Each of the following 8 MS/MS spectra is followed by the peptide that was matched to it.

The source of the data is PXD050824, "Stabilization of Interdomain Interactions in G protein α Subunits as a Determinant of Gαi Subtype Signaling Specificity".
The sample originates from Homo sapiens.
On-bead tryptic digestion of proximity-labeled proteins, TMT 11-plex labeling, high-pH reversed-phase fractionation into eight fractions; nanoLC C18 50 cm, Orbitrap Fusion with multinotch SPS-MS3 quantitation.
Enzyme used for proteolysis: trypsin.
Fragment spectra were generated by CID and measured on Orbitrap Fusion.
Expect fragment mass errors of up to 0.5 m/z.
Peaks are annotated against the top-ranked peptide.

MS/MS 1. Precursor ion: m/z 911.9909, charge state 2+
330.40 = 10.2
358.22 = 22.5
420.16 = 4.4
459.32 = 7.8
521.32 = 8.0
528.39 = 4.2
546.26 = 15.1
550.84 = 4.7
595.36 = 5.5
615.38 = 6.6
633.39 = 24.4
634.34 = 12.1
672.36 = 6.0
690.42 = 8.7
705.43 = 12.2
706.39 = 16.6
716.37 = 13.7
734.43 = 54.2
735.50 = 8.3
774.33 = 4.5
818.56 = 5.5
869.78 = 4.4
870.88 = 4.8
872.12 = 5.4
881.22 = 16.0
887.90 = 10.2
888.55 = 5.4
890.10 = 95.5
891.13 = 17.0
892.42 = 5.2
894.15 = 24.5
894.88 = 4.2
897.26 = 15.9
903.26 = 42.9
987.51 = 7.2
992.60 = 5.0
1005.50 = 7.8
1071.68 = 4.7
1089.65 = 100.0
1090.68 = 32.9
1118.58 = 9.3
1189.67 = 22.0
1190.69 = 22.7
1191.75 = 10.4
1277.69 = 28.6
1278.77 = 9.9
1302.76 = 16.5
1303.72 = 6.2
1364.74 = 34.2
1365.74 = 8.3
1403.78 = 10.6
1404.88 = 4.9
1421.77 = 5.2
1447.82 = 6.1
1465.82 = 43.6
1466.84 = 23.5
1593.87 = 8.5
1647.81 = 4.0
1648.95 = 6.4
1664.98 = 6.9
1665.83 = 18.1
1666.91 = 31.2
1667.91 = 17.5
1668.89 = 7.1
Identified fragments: 420.16 -> y4 | 521.32 -> y5 +T | 705.43 -> y7 +AL | 818.56 -> y8 +L | 992.60 -> y10 +SS | 1089.65 -> y11 +P | 1190.69 -> y12 +T | 1277.69 -> y13 +S | 1364.74 -> y14 +S | 1465.82 -> y15 +T | 358.22 -> b1 +[+229.1629]-Q | 459.32 -> b2 +T | 546.26 -> b3 +S | 633.39 -> b4 +S | 734.43 -> b5 +T | 1005.50 -> b8 +PSS | 1118.58 -> b9 +L | 1189.67 -> b10 +A | 1302.76 -> b11 +L | 1403.78 -> b12 +T | 1648.95 -> b15 +SAS | 888.55 -> y9-NH3 | 1071.68 -> y11-H2O | 1447.82 -> y15-H2O | 528.39 -> b3-H2O | 615.38 -> b4-H2O | 716.37 -> b5-H2O | 987.51 -> b8-H2O | 330.40 -> a1 | 706.39 -> a5 | 903.26 -> prec-H2O²⁺ | 735.50 -> b5 M+1 | 1090.68 -> y11 M+1 | 1191.75 -> y12 M+1 | 1278.77 -> y13 M+1 | 1303.72 -> b11 M+1 | 1365.74 -> y14 M+1 | 1404.88 -> b12 M+1 | 1466.84 -> y15 M+1
Candidates, best first:
#1 [+229.1629]-QTSSTPSSLALTSASR (confidence 0.99)
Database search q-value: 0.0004

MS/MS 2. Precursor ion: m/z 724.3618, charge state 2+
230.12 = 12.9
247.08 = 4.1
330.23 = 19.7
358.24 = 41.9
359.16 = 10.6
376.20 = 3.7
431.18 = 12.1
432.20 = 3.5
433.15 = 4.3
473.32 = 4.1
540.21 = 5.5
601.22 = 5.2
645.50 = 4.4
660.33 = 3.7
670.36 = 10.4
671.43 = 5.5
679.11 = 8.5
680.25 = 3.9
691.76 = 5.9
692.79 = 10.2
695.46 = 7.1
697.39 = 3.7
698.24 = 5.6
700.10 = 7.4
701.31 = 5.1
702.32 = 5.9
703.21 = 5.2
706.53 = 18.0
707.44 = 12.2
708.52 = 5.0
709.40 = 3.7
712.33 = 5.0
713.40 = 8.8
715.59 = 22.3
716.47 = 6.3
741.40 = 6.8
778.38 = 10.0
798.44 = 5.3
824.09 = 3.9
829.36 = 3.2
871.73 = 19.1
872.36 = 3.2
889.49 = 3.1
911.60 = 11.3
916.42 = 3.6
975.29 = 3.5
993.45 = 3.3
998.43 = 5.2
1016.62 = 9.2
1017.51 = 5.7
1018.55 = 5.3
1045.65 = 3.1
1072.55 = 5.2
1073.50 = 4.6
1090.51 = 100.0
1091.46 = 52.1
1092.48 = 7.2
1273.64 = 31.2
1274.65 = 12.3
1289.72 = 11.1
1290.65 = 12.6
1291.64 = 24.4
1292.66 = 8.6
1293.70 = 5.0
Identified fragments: 778.38 -> y7 | 993.45 -> y9 +SQ | 1090.51 -> y10 +P | 358.24 -> b1 +[+229.1629]-Q | 670.36 -> b4 +PSQ | 741.40 -> b5 +A | 798.44 -> b6 +G | 911.60 -> b7 +L | 998.43 -> b8 +S | 1273.64 -> b10 +C[+57.0215]D | 433.15 -> y3-NH3 | 889.49 -> y8-NH3 | 1072.55 -> y10-H2O | 330.23 -> a1 | 713.40 -> a5 | 715.59 -> prec-H2O²⁺ | 359.16 -> b1 M+1 | 671.43 -> b4 M+1 | 1091.46 -> y10 M+1 | 1274.65 -> b10 M+1
Candidates, best first:
#1 [+229.1629]-QPSQAGLSC[+57.0215]DR (confidence 0.99)
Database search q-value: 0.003

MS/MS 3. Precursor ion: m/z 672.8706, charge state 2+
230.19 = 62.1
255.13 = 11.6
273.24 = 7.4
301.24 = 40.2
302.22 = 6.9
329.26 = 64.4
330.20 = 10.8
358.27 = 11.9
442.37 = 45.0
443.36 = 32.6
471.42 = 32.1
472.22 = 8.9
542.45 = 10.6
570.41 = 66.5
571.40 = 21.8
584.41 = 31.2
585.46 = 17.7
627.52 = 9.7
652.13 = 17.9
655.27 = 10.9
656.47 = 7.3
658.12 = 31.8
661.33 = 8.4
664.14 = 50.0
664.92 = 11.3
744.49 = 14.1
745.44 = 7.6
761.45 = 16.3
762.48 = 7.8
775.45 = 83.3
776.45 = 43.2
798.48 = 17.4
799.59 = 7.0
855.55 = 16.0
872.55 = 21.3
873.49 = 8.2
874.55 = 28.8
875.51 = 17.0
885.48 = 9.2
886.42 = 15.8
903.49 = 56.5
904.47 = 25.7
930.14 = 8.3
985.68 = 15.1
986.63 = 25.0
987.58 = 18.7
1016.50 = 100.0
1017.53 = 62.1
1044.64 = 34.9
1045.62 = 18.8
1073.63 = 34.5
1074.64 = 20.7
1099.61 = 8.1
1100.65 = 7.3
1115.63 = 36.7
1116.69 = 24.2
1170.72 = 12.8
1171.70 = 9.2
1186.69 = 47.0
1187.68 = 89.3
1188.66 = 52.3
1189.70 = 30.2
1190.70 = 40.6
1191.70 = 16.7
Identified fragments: 775.45 -> y7 | 903.49 -> y8 +Q | 1016.50 -> y9 +I | 329.26 -> b1 +[+229.1629]-V | 442.37 -> b2 +I | 570.41 -> b3 +Q | 798.48 -> b5 +PM | 855.55 -> b6 +G | 986.63 -> b7 +M | 1073.63 -> b8 +S | 1170.72 -> b9 +P | 255.13 -> y2-NH3 | 661.33 -> y6-NH3 | 885.48 -> y8-H2O | 886.42 -> y8-NH3 | 301.24 -> a1 | 542.45 -> a3 | 664.14 -> prec-H2O²⁺ | 571.40 -> b3 M+1 | 776.45 -> y7 M+1 | 799.59 -> b5 M+1 | 904.47 -> y8 M+1 | 987.58 -> b7 M+1 | 1017.53 -> y9 M+1 | 1074.64 -> b8 M+1 | 1171.70 -> b9 M+1
Candidates, best first:
#1 [+229.1629]-VIQPMGMSPR (confidence 0.99)
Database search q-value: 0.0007

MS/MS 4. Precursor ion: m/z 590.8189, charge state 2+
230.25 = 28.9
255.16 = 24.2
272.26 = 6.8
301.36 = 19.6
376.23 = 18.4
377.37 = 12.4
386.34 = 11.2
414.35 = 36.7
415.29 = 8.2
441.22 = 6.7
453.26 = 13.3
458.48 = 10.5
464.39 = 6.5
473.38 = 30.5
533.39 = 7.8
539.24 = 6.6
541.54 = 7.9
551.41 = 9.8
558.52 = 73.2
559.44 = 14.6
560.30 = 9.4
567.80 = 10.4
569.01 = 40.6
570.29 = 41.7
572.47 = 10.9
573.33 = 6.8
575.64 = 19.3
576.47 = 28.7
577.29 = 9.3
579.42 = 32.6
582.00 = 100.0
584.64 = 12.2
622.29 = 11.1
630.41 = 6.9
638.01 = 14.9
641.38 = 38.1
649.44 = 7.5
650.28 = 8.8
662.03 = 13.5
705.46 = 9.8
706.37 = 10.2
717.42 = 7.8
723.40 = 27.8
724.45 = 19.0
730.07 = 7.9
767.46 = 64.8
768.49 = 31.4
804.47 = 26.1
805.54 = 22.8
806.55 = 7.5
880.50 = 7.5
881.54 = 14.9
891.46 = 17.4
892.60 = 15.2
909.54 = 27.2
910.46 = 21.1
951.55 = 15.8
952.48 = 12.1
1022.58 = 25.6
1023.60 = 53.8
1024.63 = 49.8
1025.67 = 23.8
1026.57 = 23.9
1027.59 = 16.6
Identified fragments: 272.26 -> y2 +PR | 458.48 -> y3 +W | 630.41 -> y5 +AT | 717.42 -> y6 +S | 804.47 -> y7 +S | 464.39 -> b2 +[+229.1629]-FS | 551.41 -> b3 +S | 622.29 -> b4 +A | 723.40 -> b5 +T | 909.54 -> b6 +W | 255.16 -> y2-NH3 | 441.22 -> y3-NH3 | 533.39 -> b3-H2O | 705.46 -> b5-H2O | 891.46 -> b6-H2O | 582.00 -> prec-H2O²⁺
Candidates, best first:
#1 [+229.1629]-FSSATWPR (confidence 0.99)
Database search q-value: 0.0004

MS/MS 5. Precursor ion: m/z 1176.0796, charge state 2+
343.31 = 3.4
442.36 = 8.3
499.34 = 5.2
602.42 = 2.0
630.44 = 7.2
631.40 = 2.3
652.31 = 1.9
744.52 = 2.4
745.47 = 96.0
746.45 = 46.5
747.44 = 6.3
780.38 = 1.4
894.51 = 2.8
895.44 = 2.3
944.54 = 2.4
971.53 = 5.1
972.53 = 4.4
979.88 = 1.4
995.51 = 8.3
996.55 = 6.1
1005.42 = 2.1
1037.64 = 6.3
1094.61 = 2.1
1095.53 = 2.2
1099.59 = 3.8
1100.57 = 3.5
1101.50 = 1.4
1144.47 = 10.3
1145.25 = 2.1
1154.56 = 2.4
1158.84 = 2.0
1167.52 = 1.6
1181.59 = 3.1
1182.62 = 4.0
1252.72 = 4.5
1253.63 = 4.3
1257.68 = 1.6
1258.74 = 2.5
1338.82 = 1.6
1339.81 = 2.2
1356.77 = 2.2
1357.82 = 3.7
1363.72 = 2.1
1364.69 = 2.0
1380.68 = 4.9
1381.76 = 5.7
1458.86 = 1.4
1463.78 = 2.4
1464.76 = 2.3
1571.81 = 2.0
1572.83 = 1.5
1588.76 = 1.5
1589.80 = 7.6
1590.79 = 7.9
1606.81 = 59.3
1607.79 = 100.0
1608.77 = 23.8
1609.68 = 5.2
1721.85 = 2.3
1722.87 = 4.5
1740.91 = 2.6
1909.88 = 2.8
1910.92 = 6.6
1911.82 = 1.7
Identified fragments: 652.31 -> y5 | 780.38 -> y6 +Q | 894.51 -> y7 +N | 995.51 -> y8 +T | 1094.61 -> y9 +V | 1181.59 -> y10 +S | 1252.72 -> y11 +A | 1380.68 -> y12 +Q | 1606.81 -> y14 +PE | 1721.85 -> y15 +D | 1909.88 -> y17 +GM | 343.31 -> b1 +[+229.1629]-L | 442.36 -> b2 +V | 499.34 -> b3 +G | 630.44 -> b4 +M | 745.47 -> b5 +D | 971.53 -> b7 +PE | 1099.59 -> b8 +Q | 1257.68 -> b10 +AS | 1356.77 -> b11 +V | 1571.81 -> b13 +TN | 1363.72 -> y12-NH3 | 1588.76 -> y14-H2O | 1589.80 -> y14-NH3 | 1338.82 -> b11-H2O | 1339.81 -> b11-NH3 | 602.42 -> a4 | 631.40 -> b4 M+1 | 746.45 -> b5 M+1 | 996.55 -> y8 M+1 | 1253.63 -> y11 M+1 | 1364.69 -> y12-NH3 M+1 | 1572.83 -> b13 M+1 | 1590.79 -> y14-NH3 M+1
Candidates, best first:
#1 [+229.1629]-LVGMDPEQASVTNQNEYAR (confidence 0.99)
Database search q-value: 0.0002

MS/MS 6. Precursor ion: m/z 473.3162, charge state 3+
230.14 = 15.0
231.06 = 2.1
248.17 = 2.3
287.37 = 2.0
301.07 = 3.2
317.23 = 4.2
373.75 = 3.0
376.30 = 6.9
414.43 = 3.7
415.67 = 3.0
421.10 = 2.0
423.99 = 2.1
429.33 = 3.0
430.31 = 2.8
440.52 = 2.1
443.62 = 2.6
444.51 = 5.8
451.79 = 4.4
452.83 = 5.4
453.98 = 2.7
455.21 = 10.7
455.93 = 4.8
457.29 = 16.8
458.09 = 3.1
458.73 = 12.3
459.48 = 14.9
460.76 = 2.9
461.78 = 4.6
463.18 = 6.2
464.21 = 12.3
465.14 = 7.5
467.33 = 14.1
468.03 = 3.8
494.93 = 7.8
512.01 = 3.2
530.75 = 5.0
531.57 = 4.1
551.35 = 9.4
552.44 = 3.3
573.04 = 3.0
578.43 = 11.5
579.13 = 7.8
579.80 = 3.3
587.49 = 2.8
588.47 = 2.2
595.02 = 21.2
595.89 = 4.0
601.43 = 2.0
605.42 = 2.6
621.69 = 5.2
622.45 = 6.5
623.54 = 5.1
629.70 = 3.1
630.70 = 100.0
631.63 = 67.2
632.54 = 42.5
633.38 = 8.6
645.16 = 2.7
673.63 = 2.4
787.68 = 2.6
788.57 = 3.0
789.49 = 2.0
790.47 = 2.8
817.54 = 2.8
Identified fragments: 376.30 -> y1 +K[+229.1629] | 551.35 -> y6²⁺ | 317.23 -> b1 +[+229.1629]-S | 455.21 -> y2-H2O | 464.21 -> b5-H2O²⁺ | 467.33 -> prec-H2O³⁺
Candidates, best first:
#1 [+229.1629]-SLTGK[+229.1629]PK[+229.1629] (confidence 0.90)
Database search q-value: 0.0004

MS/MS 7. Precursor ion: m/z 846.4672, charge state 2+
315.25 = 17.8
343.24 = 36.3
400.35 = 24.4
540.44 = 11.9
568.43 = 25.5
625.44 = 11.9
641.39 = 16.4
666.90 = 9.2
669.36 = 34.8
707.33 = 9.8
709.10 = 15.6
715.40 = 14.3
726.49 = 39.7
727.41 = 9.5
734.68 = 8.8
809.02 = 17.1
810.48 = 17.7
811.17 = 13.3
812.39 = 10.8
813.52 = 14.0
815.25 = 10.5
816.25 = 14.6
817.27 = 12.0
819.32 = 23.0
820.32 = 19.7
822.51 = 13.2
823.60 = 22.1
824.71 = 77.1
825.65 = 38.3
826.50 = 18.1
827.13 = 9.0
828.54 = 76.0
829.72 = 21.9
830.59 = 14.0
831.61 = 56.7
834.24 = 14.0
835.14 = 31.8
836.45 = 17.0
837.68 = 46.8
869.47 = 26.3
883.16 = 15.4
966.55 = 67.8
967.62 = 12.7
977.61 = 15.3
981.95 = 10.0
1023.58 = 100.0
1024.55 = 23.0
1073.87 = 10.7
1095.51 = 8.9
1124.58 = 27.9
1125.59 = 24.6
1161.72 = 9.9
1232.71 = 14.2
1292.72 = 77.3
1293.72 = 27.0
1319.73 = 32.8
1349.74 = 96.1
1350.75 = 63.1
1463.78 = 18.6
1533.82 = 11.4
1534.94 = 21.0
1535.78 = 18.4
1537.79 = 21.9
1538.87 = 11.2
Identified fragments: 715.40 -> y7 | 869.47 -> y9 +PG | 966.55 -> y10 +P | 1023.58 -> y11 +G | 1124.58 -> y12 +T | 1292.72 -> y14 +PA | 1349.74 -> y15 +G | 343.24 -> b1 +[+229.1629]-L | 400.35 -> b2 +G | 568.43 -> b4 +PA | 669.36 -> b5 +T | 726.49 -> b6 +G | 823.60 -> b7 +P | 977.61 -> b9 +PG | 1161.72 -> b11 +PS | 1232.71 -> b12 +A | 1319.73 -> b13 +S | 315.25 -> a1 | 540.44 -> a4 | 641.39 -> a5 | 837.68 -> prec-H2O²⁺ | 727.41 -> b6 M+1 | 967.62 -> y10 M+1 | 1024.55 -> y11 M+1 | 1125.59 -> y12 M+1 | 1293.72 -> y14 M+1 | 1350.75 -> y15 M+1
Candidates, best first:
#1 [+229.1629]-LGPATGPPGPSASPTR (confidence 0.99)
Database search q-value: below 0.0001

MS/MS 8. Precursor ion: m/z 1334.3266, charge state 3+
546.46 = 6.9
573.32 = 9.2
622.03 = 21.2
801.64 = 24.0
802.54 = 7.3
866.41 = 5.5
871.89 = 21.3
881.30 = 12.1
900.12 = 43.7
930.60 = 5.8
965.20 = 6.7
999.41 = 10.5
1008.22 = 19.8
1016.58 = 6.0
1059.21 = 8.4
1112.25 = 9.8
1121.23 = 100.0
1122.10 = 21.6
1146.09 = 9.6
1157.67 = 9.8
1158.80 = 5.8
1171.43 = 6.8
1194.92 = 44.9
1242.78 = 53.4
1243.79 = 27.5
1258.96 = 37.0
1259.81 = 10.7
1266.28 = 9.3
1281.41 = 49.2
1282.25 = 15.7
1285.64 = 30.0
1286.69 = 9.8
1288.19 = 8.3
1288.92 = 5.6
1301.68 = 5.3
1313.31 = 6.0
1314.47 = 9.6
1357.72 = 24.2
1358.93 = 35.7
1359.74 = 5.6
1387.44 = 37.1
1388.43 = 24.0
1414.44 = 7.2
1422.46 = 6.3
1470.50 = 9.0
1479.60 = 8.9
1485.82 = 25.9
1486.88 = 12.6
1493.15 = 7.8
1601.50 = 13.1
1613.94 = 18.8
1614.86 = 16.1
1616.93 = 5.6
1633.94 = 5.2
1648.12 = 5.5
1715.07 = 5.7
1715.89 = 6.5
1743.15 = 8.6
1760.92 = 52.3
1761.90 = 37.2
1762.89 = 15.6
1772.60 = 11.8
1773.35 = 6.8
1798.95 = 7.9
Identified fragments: 546.46 -> y3 +GLK[+229.1629] | 801.64 -> y6 +GPT | 930.60 -> y7 +E | 1242.78 -> y10 +PSQ | 622.03 -> y10²⁺ | 1357.72 -> y11 +D | 1798.95 -> y16 | 900.12 -> y16²⁺ | 1008.22 -> y18²⁺ +SE | 1121.23 -> y20²⁺ +PE | 1194.92 -> y21²⁺ +M[+15.9949] | 1258.96 -> y22²⁺ +Q | 1358.93 -> y24²⁺ +SL | 1479.60 -> y26²⁺ +LQ | 1715.07 -> y31²⁺ | 1772.60 -> y32²⁺ +D | 573.32 -> b3 +[+229.1629]-EVD | 1157.67 -> b9 | 1285.64 -> b10 +Q | 1485.82 -> b12 +SL | 1613.94 -> b13 +Q | 1760.92 -> b14 +M[+15.9949] | 1266.28 -> b22²⁺ | 1112.25 -> y20-H2O²⁺ | 1470.50 -> y26-H2O²⁺ | 1016.58 -> a8 | 802.54 -> y6 M+1 | 1158.80 -> b9 M+1 | 1243.79 -> y10 M+1 | 1286.69 -> b10 M+1 | 1486.88 -> b12 M+1 | 1614.86 -> b13 M+1 | 1761.90 -> b14 M+1
Candidates, best first:
#1 [+229.1629]-EVDPSTGELQSLQM[+15.9949]PESEGPSSLDPSQEGPTGLK[+229.1629] (confidence 0.99)
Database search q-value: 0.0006